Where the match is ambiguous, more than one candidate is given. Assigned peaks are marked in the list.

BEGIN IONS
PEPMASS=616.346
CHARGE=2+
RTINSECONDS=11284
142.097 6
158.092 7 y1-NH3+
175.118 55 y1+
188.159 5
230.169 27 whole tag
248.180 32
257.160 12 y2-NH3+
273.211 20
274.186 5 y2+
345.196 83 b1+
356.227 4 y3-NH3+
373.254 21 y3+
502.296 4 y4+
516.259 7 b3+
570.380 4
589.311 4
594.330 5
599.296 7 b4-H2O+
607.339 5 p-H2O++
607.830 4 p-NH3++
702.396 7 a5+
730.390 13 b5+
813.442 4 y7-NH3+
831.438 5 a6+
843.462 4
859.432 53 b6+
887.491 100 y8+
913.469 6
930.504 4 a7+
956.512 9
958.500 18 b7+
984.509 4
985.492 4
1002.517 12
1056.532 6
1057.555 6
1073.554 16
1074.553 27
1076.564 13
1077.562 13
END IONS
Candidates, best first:
  [+229.1629]-N[+0.9840]GNTIEVVR: very strong
Measured neutral mass: 1230.677 Da

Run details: Sampled organism(s): Chlamydomonas reinhardtii. Conditions of this sample: method: TMT 6-plex, Q Exactive Plus. Cleavage enzyme: trypsin. The technique used to fragment the peptides was HCD.